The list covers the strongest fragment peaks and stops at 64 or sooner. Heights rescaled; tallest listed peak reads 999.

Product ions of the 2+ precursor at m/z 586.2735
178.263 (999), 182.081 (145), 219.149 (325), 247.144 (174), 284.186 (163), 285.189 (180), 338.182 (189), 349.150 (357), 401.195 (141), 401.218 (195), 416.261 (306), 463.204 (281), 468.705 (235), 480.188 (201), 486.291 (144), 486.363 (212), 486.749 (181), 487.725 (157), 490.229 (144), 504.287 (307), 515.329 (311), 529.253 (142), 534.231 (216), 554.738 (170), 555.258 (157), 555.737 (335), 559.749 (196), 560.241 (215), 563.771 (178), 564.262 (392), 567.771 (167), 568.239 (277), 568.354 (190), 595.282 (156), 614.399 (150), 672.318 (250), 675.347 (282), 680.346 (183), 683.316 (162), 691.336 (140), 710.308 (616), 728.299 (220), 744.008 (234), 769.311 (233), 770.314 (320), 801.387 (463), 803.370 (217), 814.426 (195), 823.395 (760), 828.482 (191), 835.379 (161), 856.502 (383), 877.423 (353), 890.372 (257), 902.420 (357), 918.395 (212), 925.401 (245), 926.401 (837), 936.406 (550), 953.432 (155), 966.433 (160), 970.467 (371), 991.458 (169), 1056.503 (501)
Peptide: NSFLDQEYR [0.99]
Monoisotopic mass: 1170.5306 Da | Share of listed intensity explained: 17% | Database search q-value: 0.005 | Precursor neutral mass: 1170.532 Da
Fragment assignments:
- 338.182: y2
- 349.150: b3
- 529.253: y8^2
- 560.241: b5-17
- 595.282: y4
- 710.308: y5
- 823.395: y6
- 953.432: y7-17
- 970.467: y7

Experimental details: Species: Homo sapiens. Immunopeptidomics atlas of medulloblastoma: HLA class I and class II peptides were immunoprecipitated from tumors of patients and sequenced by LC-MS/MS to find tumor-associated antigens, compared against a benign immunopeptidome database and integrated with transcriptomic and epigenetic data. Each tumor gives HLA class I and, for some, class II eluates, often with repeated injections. The peptides went into the measurement without being digested by a protease. Fragmentation: CID; instrument: Orbitrap Fusion Lumos.